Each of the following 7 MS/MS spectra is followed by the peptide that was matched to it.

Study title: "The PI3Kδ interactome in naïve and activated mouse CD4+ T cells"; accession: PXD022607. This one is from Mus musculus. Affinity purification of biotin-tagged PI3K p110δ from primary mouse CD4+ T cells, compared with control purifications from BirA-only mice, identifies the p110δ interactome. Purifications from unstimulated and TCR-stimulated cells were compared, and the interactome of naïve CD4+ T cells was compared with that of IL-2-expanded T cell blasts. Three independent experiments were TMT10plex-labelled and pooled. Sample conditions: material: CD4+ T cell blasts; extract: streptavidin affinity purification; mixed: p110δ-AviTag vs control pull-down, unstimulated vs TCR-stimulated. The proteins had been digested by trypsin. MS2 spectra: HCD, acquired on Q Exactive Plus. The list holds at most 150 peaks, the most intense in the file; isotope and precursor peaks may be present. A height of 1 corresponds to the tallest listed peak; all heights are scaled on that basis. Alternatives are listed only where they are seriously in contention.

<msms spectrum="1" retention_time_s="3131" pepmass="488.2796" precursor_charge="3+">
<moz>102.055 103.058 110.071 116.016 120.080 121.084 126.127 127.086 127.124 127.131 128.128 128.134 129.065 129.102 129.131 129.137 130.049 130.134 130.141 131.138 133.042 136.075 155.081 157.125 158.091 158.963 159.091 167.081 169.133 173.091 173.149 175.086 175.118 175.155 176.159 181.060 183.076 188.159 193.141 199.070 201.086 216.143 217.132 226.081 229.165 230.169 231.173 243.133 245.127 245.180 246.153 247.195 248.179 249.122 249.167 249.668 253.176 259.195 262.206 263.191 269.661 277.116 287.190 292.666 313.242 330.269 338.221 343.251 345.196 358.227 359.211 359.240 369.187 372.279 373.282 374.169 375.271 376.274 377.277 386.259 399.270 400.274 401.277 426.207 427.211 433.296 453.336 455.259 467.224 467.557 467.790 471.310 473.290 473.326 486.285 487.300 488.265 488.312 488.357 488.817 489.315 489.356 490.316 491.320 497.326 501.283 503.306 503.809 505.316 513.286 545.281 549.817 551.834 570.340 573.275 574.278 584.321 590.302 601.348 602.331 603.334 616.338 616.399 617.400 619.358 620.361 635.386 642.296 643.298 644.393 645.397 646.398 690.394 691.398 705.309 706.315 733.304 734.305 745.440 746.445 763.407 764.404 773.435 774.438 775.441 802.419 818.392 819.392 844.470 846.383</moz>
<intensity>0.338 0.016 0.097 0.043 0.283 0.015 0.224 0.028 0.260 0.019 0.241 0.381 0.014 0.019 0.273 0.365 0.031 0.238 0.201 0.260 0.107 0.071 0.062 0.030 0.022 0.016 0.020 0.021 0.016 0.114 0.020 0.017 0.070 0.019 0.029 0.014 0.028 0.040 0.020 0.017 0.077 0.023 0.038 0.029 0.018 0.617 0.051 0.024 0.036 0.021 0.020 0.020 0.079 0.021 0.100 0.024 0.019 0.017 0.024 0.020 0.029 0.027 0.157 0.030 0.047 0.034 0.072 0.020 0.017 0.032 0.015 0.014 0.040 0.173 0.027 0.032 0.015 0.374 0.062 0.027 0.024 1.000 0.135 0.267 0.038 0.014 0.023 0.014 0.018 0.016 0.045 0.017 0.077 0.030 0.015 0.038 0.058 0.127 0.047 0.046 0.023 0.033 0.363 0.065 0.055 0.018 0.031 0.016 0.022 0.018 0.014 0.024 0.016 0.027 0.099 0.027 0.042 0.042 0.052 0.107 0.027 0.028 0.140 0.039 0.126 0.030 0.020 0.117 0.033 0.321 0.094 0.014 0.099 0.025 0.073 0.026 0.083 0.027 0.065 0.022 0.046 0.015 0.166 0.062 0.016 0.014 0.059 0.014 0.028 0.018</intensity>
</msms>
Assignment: (+229.16)-GLPFEAENK(+229.16), 99%
Mods: a TMT 6/10/11-plex tag on the N-terminus and a TMT 6/10/11-plex tag on K9
Monoisotopic mass: 1461.8233 Da
Order taken from the database: none
Annotated peaks: 376.27 y1; 490.32 y2; 619.36 y3; 690.39 y4; 287.19 b1; 400.27 b2; 497.33 b3; 644.39 b4; 773.44 b5; 844.47 b6; 473.29 y2-NH3; 601.35 y3-H2O; 602.33 y3-NH3; 259.20 a1; 372.28 a2; 616.40 a4; 745.44 a5; 173.09 internal EA-CO; 183.08 internal EA-H2O; 201.09 internal EA; 217.13 internal PF-CO; 245.13 internal PF; 249.12 internal FE-CO; 277.12 internal FE; 374.17 internal PFE; 102.06 imm(E); 120.08 imm(F); 230.17 tag ion; 126.13 reporter; 127.12 reporter; 127.13 reporter; 128.13 reporter; 128.13 reporter; 129.13 reporter; 129.14 reporter; 130.13 reporter; 130.14 reporter; 131.14 reporter; 103.06 imm(E) M+1; 121.08 imm(F) M+1; 231.17 tag ion M+1; 373.28 a2 M+1; 377.28 y1 M+1; 401.28 b2 M+1; 491.32 y2 M+1; 603.33 y3-NH3 M+1; 617.40 a4 M+1; 620.36 y3 M+1; 645.40 b4 M+1; 646.40 b4 M+2; 691.40 y4 M+1; 746.45 a5 M+1; 774.44 b5 M+1; 775.44 b5 M+2

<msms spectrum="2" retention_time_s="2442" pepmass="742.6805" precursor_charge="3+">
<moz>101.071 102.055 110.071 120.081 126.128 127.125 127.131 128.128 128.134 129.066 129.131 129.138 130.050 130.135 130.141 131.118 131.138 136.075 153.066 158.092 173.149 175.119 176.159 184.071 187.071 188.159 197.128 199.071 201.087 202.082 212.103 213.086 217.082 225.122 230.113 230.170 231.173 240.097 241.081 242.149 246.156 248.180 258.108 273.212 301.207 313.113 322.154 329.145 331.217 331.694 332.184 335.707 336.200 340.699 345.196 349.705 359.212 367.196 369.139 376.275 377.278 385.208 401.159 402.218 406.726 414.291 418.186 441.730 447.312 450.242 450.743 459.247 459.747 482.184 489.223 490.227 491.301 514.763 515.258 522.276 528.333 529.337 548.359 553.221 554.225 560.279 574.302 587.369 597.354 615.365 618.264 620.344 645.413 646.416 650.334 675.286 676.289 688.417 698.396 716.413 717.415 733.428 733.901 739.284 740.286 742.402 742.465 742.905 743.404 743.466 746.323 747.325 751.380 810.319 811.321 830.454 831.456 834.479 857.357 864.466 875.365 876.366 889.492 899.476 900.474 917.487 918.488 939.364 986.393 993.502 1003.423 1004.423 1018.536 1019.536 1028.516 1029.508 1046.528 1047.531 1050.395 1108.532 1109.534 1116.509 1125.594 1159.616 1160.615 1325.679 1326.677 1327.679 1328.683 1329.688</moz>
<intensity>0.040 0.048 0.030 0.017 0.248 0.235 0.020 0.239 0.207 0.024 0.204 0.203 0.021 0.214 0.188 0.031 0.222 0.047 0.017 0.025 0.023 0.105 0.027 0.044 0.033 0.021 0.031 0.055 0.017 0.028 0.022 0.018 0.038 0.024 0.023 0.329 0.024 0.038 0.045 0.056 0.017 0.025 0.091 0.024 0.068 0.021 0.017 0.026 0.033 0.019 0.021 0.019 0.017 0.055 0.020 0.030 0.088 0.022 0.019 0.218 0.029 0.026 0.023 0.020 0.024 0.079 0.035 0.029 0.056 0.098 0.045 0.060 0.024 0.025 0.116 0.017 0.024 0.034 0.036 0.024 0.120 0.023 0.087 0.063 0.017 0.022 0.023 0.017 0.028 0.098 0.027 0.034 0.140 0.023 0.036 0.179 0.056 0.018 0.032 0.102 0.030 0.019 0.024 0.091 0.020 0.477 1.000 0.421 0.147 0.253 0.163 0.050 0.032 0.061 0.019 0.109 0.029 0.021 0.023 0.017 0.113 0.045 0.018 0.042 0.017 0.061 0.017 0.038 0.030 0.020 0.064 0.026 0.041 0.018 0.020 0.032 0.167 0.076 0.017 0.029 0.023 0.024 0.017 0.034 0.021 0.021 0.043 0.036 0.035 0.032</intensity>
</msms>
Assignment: (+229.16)-ALNSTNSELQEAGEAC(+57.02)M(+15.99)R, 99%
Mods: a TMT 6/10/11-plex tag on the N-terminus, carbamidomethylation on C16 and oxidation on M17
Monoisotopic mass: 2225.0255 Da
Order taken from the database: G13-E14
Annotated peaks: 175.12 y1; 322.15 y2; 482.18 y3; 553.22 y4; 739.28 y6; 810.32 y7; 939.36 y8; 301.21 b1; 414.29 b2; 528.33 b3; 615.37 b4; 716.41 b5; 830.45 b6; 917.49 b7; 1046.53 b8; 1159.62 b9; 158.09 y1-NH3; 153.07 y2-NH3²⁺; 418.19 y3-CH4SO; 489.22 y4-CH4SO; 618.26 y5-CH4SO; 675.29 y6-CH4SO; 746.32 y7-CH4SO; 875.37 y8-CH4SO; 1003.42 y9-CH4SO; 1050.40 y9-NH3; 1116.51 y10-CH4SO; 597.35 b4-H2O; 698.40 b5-H2O; 899.48 b7-H2O; 1028.52 b8-H2O; 1029.51 b8-NH3; 273.21 a1; 587.37 a4; 688.42 a5; 889.49 a7; 1018.54 a8; 240.10 internal EAG-H2O; 258.11 internal EAG; 329.15 internal QEA; 101.07 imm(Q); 102.06 imm(E); 230.17 tag ion; 126.13 reporter; 127.13 reporter; 127.13 reporter; 128.13 reporter; 128.13 reporter; 129.13 reporter; 129.14 reporter; 130.14 reporter; 130.14 reporter; 131.14 reporter; 231.17 tag ion M+1; 490.23 y4-CH4SO M+1; 529.34 b3 M+1; 554.23 y4 M+1; 676.29 y6-CH4SO M+1; 717.42 b5 M+1; 740.29 y6 M+1; 747.33 y7-CH4SO M+1; 811.32 y7 M+1; 831.46 b6 M+1; 876.37 y8-CH4SO M+1; 900.47 b7-H2O M+1; 918.49 b7 M+1; 1004.42 y9-CH4SO M+1; 1019.54 a8 M+1; 1047.53 b8 M+1; 1160.62 b9 M+1

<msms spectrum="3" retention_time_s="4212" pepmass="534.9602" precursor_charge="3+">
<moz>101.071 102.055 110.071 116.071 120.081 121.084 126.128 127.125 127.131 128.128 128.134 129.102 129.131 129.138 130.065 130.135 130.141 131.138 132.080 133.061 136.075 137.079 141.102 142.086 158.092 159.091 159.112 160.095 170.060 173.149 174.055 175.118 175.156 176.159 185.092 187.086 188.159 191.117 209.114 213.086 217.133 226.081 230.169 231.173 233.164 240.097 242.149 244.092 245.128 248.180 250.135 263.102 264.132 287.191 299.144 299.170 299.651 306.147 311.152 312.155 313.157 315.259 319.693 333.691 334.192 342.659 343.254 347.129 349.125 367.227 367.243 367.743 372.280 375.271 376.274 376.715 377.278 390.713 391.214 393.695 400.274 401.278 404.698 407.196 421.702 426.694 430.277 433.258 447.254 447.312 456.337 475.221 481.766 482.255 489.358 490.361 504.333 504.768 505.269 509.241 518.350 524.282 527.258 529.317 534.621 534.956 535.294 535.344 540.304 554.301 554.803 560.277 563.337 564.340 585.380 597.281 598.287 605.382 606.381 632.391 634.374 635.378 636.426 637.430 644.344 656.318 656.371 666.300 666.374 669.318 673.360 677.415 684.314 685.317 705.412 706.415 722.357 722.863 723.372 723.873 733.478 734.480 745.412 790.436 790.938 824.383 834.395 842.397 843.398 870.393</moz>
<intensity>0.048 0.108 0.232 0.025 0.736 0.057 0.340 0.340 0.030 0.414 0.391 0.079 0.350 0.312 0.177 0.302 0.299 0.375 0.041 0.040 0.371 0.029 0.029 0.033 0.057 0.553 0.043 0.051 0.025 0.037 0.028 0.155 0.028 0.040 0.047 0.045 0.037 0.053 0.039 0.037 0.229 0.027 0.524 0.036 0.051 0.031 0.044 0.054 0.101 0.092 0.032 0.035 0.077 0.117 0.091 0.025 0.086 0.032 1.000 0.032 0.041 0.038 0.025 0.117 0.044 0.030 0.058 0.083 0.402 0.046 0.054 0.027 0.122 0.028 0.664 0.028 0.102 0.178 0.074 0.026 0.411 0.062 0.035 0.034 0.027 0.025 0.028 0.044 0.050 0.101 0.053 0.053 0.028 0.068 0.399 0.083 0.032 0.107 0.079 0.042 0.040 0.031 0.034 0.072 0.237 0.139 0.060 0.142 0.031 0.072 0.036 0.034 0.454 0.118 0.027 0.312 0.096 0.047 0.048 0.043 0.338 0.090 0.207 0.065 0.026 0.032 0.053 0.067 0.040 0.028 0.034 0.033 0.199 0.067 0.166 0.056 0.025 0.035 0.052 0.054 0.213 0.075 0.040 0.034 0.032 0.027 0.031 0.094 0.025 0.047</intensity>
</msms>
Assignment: (+229.16)-HDDSWPFLK(+229.16), 99%
Mods: a TMT 6/10/11-plex tag on the N-terminus and a TMT 6/10/11-plex tag on K9
Monoisotopic mass: 1601.8608 Da
Order taken from the database: none
Annotated peaks: 376.27 y1; 489.36 y2; 636.43 y3; 733.48 y4; 367.24 y4²⁺; 367.23 b1; 482.26 b2; 597.28 b3; 299.14 b3²⁺; 684.31 b4; 342.66 b4²⁺; 870.39 b5; 666.30 b4-H2O; 426.69 b5-H2O²⁺; 475.22 b6-H2O²⁺; 656.32 a4; 842.40 a5; 534.96 precursor³⁺; 110.07 imm(H); 120.08 imm(F); 159.09 imm(W); 230.17 tag ion; 126.13 reporter; 127.13 reporter; 127.13 reporter; 128.13 reporter; 128.13 reporter; 129.13 reporter; 129.14 reporter; 130.14 reporter; 130.14 reporter; 131.14 reporter; 121.08 imm(F) M+1; 160.10 imm(W) M+1; 231.17 tag ion M+1; 367.74 y4²⁺ M+1; 377.28 y1 M+1; 490.36 y2 M+1; 535.29 precursor³⁺ M+1; 598.29 b3 M+1; 637.43 y3 M+1; 685.32 b4 M+1; 734.48 y4 M+1; 843.40 a5 M+1

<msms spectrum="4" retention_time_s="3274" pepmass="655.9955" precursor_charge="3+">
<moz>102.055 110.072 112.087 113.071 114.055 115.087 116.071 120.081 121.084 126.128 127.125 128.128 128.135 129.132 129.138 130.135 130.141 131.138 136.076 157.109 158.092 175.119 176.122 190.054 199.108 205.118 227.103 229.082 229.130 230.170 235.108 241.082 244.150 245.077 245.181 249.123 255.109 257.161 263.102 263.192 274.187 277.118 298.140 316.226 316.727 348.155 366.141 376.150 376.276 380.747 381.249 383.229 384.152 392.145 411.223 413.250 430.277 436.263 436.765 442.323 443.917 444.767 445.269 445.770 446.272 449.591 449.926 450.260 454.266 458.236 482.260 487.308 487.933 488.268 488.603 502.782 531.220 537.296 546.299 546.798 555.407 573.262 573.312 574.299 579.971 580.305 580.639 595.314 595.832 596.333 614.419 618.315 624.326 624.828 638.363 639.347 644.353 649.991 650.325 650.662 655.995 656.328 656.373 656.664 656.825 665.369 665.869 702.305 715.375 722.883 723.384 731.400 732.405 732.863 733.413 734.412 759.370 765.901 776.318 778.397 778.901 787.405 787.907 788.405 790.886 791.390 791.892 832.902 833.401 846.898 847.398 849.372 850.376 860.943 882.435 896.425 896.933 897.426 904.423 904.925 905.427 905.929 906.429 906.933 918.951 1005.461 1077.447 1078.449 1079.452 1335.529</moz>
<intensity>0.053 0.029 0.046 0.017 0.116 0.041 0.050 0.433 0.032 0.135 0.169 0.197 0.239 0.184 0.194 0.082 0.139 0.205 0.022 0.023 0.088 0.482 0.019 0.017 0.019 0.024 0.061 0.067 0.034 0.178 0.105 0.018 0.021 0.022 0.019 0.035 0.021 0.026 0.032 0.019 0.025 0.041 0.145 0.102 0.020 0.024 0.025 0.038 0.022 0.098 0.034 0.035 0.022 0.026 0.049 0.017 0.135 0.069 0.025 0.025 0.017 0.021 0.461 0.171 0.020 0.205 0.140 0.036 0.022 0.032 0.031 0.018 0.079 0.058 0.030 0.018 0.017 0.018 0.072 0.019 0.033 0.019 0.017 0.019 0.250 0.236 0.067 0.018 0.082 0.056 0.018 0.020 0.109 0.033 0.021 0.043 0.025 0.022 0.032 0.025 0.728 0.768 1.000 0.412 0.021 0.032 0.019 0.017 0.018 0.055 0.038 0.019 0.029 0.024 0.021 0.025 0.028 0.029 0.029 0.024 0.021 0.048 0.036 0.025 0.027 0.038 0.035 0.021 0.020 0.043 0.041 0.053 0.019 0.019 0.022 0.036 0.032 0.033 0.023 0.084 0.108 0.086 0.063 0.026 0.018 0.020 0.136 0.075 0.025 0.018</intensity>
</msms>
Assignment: (+42.01)-ADFEDRVSDEEK(+229.16)VR, 99%
Mods: acetylation on the N-terminus and a TMT 6/10/11-plex tag on K12
Monoisotopic mass: 1964.9642 Da
Order taken from the database: D5-R6
Annotated peaks: 175.12 y1; 274.19 y2; 316.23 y3²⁺; 380.75 y4²⁺; 445.27 y5²⁺; 502.78 y6²⁺; 546.30 y7²⁺; 595.83 y8²⁺; 731.40 y10²⁺; 579.97 y12³⁺; 618.32 y13³⁺; 114.06 b1; 229.08 b2; 376.15 b3; 776.32 b6; 1077.45 b9; 1335.53 b11; 846.90 b12²⁺; 896.43 b13²⁺; 157.11 y1-H2O; 158.09 y1-NH3; 257.16 y2-NH3; 614.42 y3-NH3; 436.26 y5-H2O²⁺; 537.30 y7-H2O²⁺; 665.37 y9-NH3²⁺; 722.88 y10-NH3²⁺; 787.41 y11-NH3²⁺; 860.94 y12-NH3²⁺; 348.16 a3; 649.99 precursor-H2O³⁺; 650.33 precursor-NH3³⁺; 656.00 precursor³⁺; 235.11 internal DF-CO; 245.08 internal ED; 249.12 internal FE-CO; 263.10 internal DF; 277.12 internal FE; 392.15 internal DFE; 458.24 internal DRVS; 487.31 internal EK(+229.16); 102.06 imm(E); 112.09 imm(R-NH3); 120.08 imm(F); 230.17 tag ion; 126.13 reporter; 127.13 reporter; 128.13 reporter; 128.14 reporter; 129.13 reporter; 129.14 reporter; 130.14 reporter; 130.14 reporter; 131.14 reporter; 121.08 imm(F) M+1; 176.12 y1 M+1; 316.73 y3²⁺ M+1; 381.25 y4²⁺ M+1; 436.77 y5-H2O²⁺ M+1; 445.77 y5²⁺ M+1; 446.27 y5²⁺ M+2; 546.80 y7²⁺ M+1; 580.31 y12³⁺ M+1; 580.64 y12³⁺ M+2; 596.33 y8²⁺ M+1; 650.66 precursor-NH3³⁺ M+1; 656.33 precursor³⁺ M+1; 656.66 precursor³⁺ M+2; 665.87 y9-NH3²⁺ M+1; 723.38 y10-NH3²⁺ M+1; 787.91 y11-NH3²⁺ M+1; 788.41 y11-NH3²⁺ M+2; 847.40 b12²⁺ M+1; 896.93 b13²⁺ M+1; 1078.45 b9 M+1; 1079.45 b9 M+2

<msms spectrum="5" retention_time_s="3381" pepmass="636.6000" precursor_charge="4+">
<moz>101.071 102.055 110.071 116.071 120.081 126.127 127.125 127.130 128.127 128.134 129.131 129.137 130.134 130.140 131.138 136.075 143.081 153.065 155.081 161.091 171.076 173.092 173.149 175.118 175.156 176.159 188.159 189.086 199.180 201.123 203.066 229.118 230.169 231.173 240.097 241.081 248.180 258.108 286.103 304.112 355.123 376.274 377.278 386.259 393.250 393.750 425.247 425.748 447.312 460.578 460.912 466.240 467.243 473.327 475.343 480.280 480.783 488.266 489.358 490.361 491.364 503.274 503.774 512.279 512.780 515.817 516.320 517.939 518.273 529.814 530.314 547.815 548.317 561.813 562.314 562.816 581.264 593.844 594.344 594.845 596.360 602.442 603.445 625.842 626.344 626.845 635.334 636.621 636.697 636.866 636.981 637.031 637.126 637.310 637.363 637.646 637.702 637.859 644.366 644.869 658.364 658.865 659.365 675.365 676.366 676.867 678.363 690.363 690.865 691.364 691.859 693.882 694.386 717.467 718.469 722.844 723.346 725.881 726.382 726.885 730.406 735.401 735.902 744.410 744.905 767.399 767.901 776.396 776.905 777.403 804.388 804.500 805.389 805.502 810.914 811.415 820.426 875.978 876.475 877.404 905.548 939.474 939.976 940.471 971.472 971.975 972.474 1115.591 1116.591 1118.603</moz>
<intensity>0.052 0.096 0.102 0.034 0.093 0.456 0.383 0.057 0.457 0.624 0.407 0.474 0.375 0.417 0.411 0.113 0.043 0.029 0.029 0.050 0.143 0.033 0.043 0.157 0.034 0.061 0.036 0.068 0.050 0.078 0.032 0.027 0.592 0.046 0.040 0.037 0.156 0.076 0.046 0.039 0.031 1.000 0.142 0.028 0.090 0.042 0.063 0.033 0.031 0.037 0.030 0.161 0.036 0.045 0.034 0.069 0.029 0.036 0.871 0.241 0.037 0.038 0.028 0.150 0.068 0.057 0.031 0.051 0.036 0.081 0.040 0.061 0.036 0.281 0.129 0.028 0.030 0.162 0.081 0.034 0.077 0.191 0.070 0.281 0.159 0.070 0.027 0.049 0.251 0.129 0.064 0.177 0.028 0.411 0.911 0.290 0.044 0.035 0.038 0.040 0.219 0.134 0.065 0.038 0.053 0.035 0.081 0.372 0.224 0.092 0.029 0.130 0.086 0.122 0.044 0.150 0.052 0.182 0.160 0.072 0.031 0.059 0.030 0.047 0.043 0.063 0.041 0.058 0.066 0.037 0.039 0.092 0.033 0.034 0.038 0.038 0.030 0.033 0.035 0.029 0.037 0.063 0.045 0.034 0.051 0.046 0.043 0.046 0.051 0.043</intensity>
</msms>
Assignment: (+229.16)-M(+15.99)K(+229.16)DSSVQEATSTSDILK(+229.16), 99%
Mods: a TMT 6/10/11-plex tag on the N-terminus, oxidation on M1, a TMT 6/10/11-plex tag on K2 and a TMT 6/10/11-plex tag on K17
Monoisotopic mass: 2542.3769 Da
Order taken from the database: M1-D3, T10-S11
Annotated peaks: 376.27 y1; 489.36 y2; 602.44 y3; 717.47 y4; 804.50 y5; 905.55 y6; 425.25 b3²⁺; 512.28 b5²⁺; 561.81 b6²⁺; 625.84 b7²⁺; 690.36 b8²⁺; 725.88 b9²⁺; 971.47 b14²⁺; 503.27 b5-H2O²⁺; 767.40 b10-H2O²⁺; 810.91 b11-H2O²⁺; 155.08 internal AT-H2O; 161.09 internal TS-CO; 171.08 internal TS-H2O; 173.09 internal AT; 189.09 internal TS; 201.12 internal DI-CO; 203.07 internal DS; 229.12 internal DI; 240.10 internal QE-H2O; 258.11 internal QE; 286.10 internal TSD-H2O; 304.11 internal TSD; 101.07 imm(Q); 102.06 imm(E); 230.17 tag ion; 126.13 reporter; 127.13 reporter; 127.13 reporter; 128.13 reporter; 128.13 reporter; 129.13 reporter; 129.14 reporter; 130.13 reporter; 130.14 reporter; 131.14 reporter; 231.17 tag ion M+1; 377.28 y1 M+1; 425.75 b3²⁺ M+1; 490.36 y2 M+1; 491.36 y2 M+2; 503.77 b5-H2O²⁺ M+1; 512.78 b5²⁺ M+1; 562.31 b6²⁺ M+1; 562.82 b6²⁺ M+2; 603.45 y3 M+1; 626.34 b7²⁺ M+1; 626.85 b7²⁺ M+2; 690.87 b8²⁺ M+1; 691.36 b8²⁺ M+2; 718.47 y4 M+1; 726.38 b9²⁺ M+1; 726.89 b9²⁺ M+2; 767.90 b10-H2O²⁺ M+1; 805.50 y5 M+1; 811.42 b11-H2O²⁺ M+1; 971.98 b14²⁺ M+1; 972.47 b14²⁺ M+2

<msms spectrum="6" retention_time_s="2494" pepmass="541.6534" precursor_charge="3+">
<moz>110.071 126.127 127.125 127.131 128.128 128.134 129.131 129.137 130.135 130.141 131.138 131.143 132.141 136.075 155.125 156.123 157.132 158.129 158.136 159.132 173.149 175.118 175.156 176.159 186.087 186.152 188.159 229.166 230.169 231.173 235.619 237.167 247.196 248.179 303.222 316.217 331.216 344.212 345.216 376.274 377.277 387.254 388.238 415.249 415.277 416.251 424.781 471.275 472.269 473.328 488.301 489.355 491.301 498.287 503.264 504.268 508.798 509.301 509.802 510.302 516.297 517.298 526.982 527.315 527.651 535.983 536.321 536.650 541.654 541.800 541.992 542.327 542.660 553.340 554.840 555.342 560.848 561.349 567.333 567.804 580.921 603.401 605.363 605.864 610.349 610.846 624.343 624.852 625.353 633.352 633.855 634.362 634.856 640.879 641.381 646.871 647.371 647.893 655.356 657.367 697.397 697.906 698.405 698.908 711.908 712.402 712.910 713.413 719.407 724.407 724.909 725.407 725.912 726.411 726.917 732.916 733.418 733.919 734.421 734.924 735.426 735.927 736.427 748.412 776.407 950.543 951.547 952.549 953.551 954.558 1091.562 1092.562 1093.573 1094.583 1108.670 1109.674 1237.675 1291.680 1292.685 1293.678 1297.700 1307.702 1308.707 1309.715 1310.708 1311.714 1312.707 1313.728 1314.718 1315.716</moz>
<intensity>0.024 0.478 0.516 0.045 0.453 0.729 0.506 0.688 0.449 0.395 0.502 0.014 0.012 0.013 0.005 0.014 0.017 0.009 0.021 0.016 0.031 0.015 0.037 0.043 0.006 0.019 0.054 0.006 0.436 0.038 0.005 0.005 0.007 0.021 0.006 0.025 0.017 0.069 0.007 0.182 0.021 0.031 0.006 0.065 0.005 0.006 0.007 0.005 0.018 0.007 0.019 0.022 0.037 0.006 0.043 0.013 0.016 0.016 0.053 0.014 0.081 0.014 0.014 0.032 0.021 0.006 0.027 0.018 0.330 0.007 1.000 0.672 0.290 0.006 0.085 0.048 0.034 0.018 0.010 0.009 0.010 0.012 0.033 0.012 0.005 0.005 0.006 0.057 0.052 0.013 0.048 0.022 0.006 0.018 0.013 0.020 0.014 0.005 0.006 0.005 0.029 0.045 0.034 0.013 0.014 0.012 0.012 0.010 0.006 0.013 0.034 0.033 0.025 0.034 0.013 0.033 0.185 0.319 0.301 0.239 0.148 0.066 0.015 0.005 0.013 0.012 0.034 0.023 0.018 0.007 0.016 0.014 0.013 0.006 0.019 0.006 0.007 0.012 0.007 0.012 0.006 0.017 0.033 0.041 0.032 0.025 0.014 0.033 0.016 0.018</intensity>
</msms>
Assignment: (+229.16)-TGDK(+229.16)C(+57.02)NLK(+229.16), 90%
Mods: a TMT 6/10/11-plex tag on the N-terminus, a TMT 6/10/11-plex tag on K4, carbamidomethylation on C5 and a TMT 6/10/11-plex tag on K8
Monoisotopic mass: 1621.9430 Da
Order taken from the database: K4-C5
Annotated peaks: 376.27 y1; 489.36 y2; 603.40 y3; 560.85 y5²⁺; 646.87 y7²⁺; 331.22 b1; 388.24 b2; 503.26 b3; 567.80 b6²⁺; 624.34 b7²⁺; 303.22 a1; 535.98 precursor-NH3³⁺; 541.65 precursor³⁺; 230.17 tag ion; 126.13 reporter; 127.13 reporter; 127.13 reporter; 128.13 reporter; 128.13 reporter; 129.13 reporter; 129.14 reporter; 130.14 reporter; 130.14 reporter; 131.14 reporter; 131.14 reporter; 132.14 reporter M+1; 231.17 tag ion M+1; 377.28 y1 M+1; 504.27 b3 M+1; 561.35 y5²⁺ M+1; 647.37 y7²⁺ M+1

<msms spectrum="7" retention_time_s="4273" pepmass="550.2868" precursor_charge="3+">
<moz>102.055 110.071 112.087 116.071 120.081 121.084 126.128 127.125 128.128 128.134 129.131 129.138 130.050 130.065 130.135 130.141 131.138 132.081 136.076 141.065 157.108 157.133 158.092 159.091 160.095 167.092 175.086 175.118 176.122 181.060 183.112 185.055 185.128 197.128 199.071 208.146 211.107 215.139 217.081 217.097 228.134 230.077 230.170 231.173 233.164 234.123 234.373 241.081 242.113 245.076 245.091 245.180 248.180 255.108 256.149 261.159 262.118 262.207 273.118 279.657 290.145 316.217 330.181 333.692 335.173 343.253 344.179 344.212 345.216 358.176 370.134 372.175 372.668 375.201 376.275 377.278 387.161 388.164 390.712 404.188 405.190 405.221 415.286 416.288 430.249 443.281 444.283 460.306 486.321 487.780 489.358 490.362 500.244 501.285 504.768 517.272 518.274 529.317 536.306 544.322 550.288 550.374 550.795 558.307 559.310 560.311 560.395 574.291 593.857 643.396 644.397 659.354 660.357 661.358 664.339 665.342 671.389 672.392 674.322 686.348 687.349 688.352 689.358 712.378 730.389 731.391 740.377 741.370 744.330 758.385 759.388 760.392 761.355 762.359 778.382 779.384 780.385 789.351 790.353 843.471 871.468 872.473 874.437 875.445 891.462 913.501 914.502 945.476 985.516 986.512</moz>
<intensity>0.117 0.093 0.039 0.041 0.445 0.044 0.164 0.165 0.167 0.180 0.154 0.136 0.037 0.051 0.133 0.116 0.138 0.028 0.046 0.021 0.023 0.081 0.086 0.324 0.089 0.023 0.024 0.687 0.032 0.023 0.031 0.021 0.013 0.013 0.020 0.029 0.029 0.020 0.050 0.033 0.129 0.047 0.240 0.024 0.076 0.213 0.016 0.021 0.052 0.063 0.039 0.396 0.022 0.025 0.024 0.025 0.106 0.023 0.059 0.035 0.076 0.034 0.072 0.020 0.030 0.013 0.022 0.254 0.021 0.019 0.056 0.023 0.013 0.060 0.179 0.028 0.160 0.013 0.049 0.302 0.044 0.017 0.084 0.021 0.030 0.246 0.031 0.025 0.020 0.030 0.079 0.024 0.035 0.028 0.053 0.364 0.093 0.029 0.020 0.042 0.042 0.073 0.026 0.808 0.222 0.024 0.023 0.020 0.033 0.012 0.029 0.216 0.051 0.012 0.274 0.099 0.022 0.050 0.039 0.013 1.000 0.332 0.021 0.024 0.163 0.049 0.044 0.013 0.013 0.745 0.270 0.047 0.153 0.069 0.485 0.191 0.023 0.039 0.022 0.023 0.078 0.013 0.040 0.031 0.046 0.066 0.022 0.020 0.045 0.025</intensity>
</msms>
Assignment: (+229.16)-NVDEAINFINDR, 99%
Mods: a TMT 6/10/11-plex tag on the N-terminus
Monoisotopic mass: 1647.8419 Da
Order taken from the database: none
Annotated peaks: 175.12 y1; 290.15 y2; 404.19 y3; 517.27 y4; 664.34 y5; 778.38 y6; 891.46 y7; 344.21 b1; 443.28 b2; 558.31 b3; 687.35 b4; 758.39 b5; 871.47 b6; 985.52 b7; 157.11 y1-H2O; 158.09 y1-NH3; 273.12 y2-NH3; 387.16 y3-NH3; 500.24 y4-NH3; 761.36 y6-NH3; 874.44 y7-NH3; 945.48 y8-NH3; 740.38 b5-H2O; 316.22 a1; 415.29 a2; 659.35 a4; 730.39 a5; 843.47 a6; 550.29 precursor³⁺; 157.13 internal AI-CO; 185.13 internal AI; 217.08 internal DE-CO; 228.13 internal IN; 230.08 internal ND; 233.16 internal FI-CO; 234.12 internal NF-CO; 245.08 internal DE; 261.16 internal FI; 262.12 internal NF; 375.20 internal INF; 102.06 imm(E); 112.09 imm(R-NH3); 120.08 imm(F); 230.17 tag ion; 126.13 reporter; 127.13 reporter; 128.13 reporter; 128.13 reporter; 129.13 reporter; 129.14 reporter; 130.14 reporter; 130.14 reporter; 131.14 reporter; 121.08 imm(F) M+1; 176.12 y1 M+1; 231.17 tag ion M+1; 345.22 b1 M+1; 388.16 y3-NH3 M+1; 405.19 y3 M+1; 416.29 a2 M+1; 444.28 b2 M+1; 518.27 y4 M+1; 559.31 b3 M+1; 560.31 b3 M+2; 660.36 a4 M+1; 661.36 a4 M+2; 665.34 y5 M+1; 688.35 b4 M+1; 689.36 b4 M+2; 731.39 a5 M+1; 759.39 b5 M+1; 760.39 b5 M+2; 762.36 y6-NH3 M+1; 779.38 y6 M+1; 780.39 y6 M+2; 872.47 b6 M+1; 875.45 y7-NH3 M+1; 986.51 b7 M+1